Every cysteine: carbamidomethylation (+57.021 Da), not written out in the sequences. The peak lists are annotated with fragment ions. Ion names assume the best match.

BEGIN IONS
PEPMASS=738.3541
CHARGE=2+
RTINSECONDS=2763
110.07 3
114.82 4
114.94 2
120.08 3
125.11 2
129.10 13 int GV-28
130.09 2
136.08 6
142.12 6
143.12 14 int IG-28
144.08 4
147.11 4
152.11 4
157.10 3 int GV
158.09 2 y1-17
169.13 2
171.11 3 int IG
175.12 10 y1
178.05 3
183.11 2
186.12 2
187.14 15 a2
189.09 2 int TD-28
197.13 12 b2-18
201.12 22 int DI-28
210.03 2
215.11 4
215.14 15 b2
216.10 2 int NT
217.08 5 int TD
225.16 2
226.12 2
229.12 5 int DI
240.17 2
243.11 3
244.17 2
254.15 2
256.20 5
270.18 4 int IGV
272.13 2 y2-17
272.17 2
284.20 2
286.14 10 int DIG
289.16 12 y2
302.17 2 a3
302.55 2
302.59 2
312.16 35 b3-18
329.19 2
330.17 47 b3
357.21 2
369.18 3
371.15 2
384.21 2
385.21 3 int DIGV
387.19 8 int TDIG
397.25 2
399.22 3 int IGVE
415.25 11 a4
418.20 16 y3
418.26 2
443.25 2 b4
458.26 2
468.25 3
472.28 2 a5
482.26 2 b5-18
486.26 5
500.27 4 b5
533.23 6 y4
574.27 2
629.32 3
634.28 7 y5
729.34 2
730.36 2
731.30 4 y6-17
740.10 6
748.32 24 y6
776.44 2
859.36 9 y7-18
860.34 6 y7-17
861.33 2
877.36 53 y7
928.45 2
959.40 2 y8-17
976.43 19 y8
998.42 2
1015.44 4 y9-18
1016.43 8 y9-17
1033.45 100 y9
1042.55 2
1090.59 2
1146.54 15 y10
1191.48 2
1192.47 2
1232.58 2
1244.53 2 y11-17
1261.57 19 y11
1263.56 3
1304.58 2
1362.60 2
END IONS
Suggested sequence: LTDIGVENTDENR
Chance of being right: 99%
Chemical formula: C59H98N18O26 | Calculated monoisotopic mass: 1474.6900 Da | Mass error: +2.5 ppm | Matched intensity: 80% | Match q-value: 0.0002 | Protein: Fructose-bisphosphate aldolase (GEV33_013695, A0A8J6LDK0) | Protein's organism: Tenebrio molitor

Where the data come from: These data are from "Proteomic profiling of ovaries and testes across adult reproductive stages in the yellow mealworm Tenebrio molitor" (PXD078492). The sample material stems from Tenebrio molitor. The sample: material: ovary; time: 1 days post-eclosion. Proteolysis: trypsin. Instrument: Q Exactive HF; fragmentation: HCD.